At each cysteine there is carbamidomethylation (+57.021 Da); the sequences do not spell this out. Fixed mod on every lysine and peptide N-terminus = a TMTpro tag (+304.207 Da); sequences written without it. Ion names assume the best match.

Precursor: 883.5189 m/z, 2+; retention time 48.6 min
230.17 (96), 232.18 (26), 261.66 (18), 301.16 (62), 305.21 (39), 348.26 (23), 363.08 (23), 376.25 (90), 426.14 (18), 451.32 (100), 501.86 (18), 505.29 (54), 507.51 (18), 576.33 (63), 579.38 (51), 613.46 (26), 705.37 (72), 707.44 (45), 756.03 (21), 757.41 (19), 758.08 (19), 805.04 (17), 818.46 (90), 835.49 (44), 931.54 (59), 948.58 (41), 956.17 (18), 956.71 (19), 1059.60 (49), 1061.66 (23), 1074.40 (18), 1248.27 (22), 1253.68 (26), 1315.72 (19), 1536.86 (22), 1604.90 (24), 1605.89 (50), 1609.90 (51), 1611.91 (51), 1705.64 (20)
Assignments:
y1	451.32
y2	579.38
y3	707.44
y4	835.49
y5	948.58
y6	1061.66
b1	376.25
b2	505.29
b3	576.33
b4	705.37
b5	818.46
b6	931.54
b7	1059.60
b9	1315.72
a1	348.26
cleaved tag	305.21
First choice: AEAELLQQQK
Certainty: secure, 99%
Lower-ranked matches: n/a
PTMs: only the fixed ones
Chemical formula: C65[13C]14H134N16[15N]4O24
Calculated mass: 1765.0231 Da
Precursor error: +0.1 ppm
Share of listed intensity explained: 55%
Backbone bonds with an ion: 9 of 9
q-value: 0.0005
Protein match: Plectin (PLEC, Q15149)
Protein's organism: Homo sapiens
Observed mass: 1765.023 Da

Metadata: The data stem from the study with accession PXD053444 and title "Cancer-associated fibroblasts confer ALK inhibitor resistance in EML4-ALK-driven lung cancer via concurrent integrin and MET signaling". The sample originates from Homo sapiens. Recorded for this sample: run type: fraction series; extract: whole proteome (no phospho-enrichment); tmt channels: vehicle (DMSO) or ALK inhibitor (AL1), monoculture or coculture with fibroblasts, 4 replicates each; fraction: 11. Protein digestion was performed with trypsin. Fragmentation was carried out by HCD, with Q Exactive as the instrument.